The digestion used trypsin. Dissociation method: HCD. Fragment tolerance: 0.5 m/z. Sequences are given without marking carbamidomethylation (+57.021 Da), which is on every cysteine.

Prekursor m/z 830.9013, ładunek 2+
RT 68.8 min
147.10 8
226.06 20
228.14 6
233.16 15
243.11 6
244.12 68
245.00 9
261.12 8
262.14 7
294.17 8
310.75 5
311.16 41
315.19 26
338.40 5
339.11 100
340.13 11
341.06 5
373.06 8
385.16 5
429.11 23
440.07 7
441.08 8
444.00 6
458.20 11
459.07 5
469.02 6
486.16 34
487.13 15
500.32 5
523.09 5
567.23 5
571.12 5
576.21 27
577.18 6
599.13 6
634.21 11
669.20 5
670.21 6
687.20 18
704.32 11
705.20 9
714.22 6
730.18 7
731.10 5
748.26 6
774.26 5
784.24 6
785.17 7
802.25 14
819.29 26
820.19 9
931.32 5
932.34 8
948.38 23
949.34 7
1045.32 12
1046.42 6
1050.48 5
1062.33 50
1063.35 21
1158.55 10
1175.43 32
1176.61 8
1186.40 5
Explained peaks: y1 (147.10), y2 (244.12), y3 (315.19), y4 (429.11), y5 (576.21), y6 (704.32), y7 (819.29), y8 (948.38), y9 (1062.33), y10 (1175.43), b2 (226.06), b3 (339.11), b4 (486.16), b5 (599.13), y6-NH3 (687.20), y7-NH3 (802.25), y8-NH3 (931.32), y9-NH3 (1045.32), y10-NH3 (1158.55), b4-NH3 (469.02), a3 (311.16), a4 (458.20), y5 13C (577.18), y7 13C (820.19), y8 13C (949.34), y9-NH3 13C (1046.42), y9 13C (1063.35), y10 13C (1176.61)
Peptide call: (-17.03)-QNLFLNEDQFNAPK [99%]
Chemical formula: C75H109N19O24; Calculated monoisotopic mass: 1659.7893 Da; Order not fixed by the main ion series: Q1-N2